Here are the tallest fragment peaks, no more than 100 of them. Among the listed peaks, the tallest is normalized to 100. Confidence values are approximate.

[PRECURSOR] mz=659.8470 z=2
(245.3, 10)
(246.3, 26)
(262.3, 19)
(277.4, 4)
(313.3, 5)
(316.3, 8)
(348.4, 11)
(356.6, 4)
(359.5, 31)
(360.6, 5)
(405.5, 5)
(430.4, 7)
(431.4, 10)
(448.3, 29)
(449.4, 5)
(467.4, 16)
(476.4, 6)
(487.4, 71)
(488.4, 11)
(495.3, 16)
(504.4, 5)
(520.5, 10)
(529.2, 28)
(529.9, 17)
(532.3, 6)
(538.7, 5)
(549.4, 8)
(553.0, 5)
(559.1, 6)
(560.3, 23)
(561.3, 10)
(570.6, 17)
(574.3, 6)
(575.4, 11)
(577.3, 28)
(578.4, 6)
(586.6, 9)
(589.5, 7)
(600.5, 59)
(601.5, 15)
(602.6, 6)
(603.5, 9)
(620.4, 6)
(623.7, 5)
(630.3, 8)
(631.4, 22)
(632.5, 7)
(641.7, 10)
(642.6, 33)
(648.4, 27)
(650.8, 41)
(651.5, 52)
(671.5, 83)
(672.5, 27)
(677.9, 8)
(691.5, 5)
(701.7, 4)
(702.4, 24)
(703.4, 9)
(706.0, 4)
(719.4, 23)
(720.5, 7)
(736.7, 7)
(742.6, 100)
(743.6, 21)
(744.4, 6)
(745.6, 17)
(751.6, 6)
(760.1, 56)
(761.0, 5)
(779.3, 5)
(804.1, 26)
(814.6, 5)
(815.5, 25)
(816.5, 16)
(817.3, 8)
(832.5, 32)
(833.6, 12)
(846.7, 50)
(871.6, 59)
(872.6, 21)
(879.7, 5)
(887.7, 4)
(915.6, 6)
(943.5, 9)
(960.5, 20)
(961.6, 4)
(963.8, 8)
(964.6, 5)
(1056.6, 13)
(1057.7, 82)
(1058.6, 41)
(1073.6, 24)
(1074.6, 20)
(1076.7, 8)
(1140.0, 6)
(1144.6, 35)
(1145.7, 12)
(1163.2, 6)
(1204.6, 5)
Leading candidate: FNWEAALQLAR, firm
Modifications: none
Molecular formula: C61H91N17O16
Error: -2.7 ppm
Intensity explained: 67%
Measured neutral mass: 1317.679 Da
Residues the ladder does not order: none
Annotation: 245.3 -> b2-NH3, 246.3 -> y2, 262.3 -> b2, 359.5 -> y3, 360.6 -> y3 13C, 430.4 -> b3-H2O, 448.3 -> b3, 449.4 -> b3 13C, 487.4 -> y4, 488.4 -> y4 13C, 549.4 -> a4, 560.3 -> b4-NH3, 561.3 -> b4-NH3 13C, 577.3 -> b4, 578.4 -> b4 13C, 586.6 -> y10 2+, 600.5 -> y5, 601.5 -> y5 13C, 620.4 -> a5, 631.4 -> b5-NH3, 632.5 -> b5-NH3 13C, 648.4 -> b5, 650.8 -> precursor-H2O 2+, 671.5 -> y6, 672.5 -> y6 13C, 702.4 -> b6-NH3, 703.4 -> b6-NH3 13C, 719.4 -> b6, 720.5 -> b6 13C, 742.6 -> y7, 743.6 -> y7 13C, 814.6 -> b7-H2O, 815.5 -> b7-NH3, 816.5 -> b7-NH3 13C, 832.5 -> b7, 833.6 -> b7 13C, 871.6 -> y8, 872.6 -> y8 13C, 943.5 -> b8-NH3, 960.5 -> b8, 961.6 -> b8 13C, 1056.6 -> b9-NH3, 1057.7 -> y9, 1058.6 -> y9 13C, 1073.6 -> b9, 1074.6 -> b9 13C, 1144.6 -> b10, 1145.7 -> b10 13C

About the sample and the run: Species in the dataset: Bathymodiolus thermophilus and Bathymodiolus azoricus. Conditions of this sample: material: gill tissue. Peptides were produced with trypsin as the protease. MS2 resolution: low (0.5 m/z tolerance).